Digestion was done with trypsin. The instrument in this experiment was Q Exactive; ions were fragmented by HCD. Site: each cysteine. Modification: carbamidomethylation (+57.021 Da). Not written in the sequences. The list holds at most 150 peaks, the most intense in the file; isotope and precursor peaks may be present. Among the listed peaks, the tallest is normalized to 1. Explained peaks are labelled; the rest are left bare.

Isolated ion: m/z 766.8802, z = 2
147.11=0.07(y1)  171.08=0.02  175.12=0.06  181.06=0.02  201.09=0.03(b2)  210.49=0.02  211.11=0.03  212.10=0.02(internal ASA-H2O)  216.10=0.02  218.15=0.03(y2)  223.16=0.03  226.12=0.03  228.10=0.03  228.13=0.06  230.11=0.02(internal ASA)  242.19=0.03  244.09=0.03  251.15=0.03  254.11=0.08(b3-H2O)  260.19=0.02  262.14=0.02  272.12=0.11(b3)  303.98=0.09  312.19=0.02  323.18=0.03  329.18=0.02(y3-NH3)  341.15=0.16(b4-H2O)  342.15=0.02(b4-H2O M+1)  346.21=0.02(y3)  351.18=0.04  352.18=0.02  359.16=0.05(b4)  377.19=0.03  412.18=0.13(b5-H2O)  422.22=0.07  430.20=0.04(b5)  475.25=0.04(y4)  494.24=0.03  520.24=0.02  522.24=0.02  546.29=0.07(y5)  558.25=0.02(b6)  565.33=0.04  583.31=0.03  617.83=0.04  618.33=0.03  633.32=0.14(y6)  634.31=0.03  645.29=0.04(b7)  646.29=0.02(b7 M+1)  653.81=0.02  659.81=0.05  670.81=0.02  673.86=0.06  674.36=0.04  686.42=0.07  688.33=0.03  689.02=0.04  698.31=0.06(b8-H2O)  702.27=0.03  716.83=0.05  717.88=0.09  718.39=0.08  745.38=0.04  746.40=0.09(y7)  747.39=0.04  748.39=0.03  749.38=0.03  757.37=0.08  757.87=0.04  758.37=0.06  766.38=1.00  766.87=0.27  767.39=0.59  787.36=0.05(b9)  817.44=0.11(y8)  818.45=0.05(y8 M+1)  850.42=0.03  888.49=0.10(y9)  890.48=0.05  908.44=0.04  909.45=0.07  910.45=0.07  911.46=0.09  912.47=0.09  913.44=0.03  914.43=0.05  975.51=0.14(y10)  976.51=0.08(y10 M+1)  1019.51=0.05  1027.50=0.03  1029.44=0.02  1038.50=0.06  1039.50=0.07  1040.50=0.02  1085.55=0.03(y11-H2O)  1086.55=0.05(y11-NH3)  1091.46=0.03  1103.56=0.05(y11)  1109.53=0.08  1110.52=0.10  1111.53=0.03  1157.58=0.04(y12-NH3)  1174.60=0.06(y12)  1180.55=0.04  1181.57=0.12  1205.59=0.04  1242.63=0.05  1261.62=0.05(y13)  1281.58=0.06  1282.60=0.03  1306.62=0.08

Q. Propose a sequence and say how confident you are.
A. (+42.01)-ASASAQSAALSAEQAK (very strong)

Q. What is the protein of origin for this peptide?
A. Protein C10 (Q32KM2), residues 2 to 17; the same sequence is also encoded elsewhere (other genes: 1).

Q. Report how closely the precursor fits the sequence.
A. The error is -1.3 ppm relative to the theoretical m/z of 766.8812.

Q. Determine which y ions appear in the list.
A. y1, y2, y3, y4, y5, y6, y7, y8, y9, y10, y11, y12 and y13.